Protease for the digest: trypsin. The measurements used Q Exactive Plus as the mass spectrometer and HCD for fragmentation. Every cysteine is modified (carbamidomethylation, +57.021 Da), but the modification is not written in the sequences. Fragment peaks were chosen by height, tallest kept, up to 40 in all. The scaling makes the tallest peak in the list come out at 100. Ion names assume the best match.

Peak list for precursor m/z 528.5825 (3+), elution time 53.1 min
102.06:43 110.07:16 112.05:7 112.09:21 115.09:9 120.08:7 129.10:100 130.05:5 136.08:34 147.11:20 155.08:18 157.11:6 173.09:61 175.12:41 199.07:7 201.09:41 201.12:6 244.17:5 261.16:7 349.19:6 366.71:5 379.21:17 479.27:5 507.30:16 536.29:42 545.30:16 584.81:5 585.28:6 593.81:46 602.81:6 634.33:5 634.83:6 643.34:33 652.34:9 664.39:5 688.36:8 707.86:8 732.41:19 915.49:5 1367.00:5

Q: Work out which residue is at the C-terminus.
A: The residue is arginine (R).

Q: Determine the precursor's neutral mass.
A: In daltons, 1582.726, from (m/z − 1.00728) × 3.

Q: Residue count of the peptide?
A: 13 residues long.

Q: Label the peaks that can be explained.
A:
175.12 y1
379.21 y3
507.30 y4
732.41 y6
366.71 y6++
585.28 y9++
201.09 b2
157.11 y1-H2O
479.27 y8-H3PO4++
536.29 y9-H3PO4++
593.81 y10-H3PO4++
643.34 y11-H3PO4++
707.86 y12-H3PO4++
173.09 a2
102.06 imm E
112.09 imm R-NH3
120.08 imm F

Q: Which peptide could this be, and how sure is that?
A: AEVDNRS[Phospho]PQKFGR
Conf.: confident, 99%